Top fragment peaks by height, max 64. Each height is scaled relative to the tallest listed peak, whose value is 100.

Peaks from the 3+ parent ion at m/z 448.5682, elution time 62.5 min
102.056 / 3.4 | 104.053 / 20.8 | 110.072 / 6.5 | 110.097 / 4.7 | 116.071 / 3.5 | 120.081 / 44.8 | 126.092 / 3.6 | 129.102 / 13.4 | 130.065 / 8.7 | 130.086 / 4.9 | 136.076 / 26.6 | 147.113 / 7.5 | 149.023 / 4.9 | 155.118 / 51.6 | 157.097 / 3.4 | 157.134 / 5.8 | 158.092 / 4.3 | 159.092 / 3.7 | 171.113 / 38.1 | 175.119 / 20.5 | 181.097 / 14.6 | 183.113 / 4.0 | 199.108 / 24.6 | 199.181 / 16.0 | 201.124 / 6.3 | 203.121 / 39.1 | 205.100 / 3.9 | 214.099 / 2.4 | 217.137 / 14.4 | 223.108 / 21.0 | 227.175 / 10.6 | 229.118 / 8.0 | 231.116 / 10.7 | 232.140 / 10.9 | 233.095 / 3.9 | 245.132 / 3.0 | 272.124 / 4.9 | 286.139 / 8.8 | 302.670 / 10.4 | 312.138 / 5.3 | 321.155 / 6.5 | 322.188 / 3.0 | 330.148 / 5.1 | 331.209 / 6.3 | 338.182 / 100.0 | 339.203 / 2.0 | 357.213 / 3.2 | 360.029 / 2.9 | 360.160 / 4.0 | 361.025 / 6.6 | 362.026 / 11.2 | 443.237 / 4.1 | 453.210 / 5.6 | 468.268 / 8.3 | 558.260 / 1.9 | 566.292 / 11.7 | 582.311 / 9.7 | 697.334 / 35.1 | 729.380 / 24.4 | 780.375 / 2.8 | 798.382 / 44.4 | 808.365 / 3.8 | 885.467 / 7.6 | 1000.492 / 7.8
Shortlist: {"VMLDGVFNHVGR": 0.99}
PTMs: none
Formula: C59H94N18O16S
Calculated mass: 1342.6816 Da
Matched intensity: 30%
Bond coverage: 9 of 11
Stretches of unproven order: V1-M2, G5-V6
Annotation: [(104.053, "Imm-M"), (110.072, "Imm-H"), (120.081, "Imm-F"), (158.092, "y1-NH3"), (175.119, "y1"), (203.121, "a2"), (231.116, "b2"), (232.140, "y2"), (272.124, "int(DGV)"), (286.139, "int(LDG)"), (331.209, "y3"), (360.160, "int(MLD)"), (443.237, "y8++"), (468.268, "y4"), (582.311, "y5"), (729.380, "y6"), (885.467, "y8"), (1000.492, "y9")]

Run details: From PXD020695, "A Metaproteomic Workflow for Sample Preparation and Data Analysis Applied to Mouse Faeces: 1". Experimental condition: organism: mouse gut metagenome; material: faeces. The proteins had been digested by trypsin. The fragmentation method was HCD, and the measurements were made on Q Exactive HF.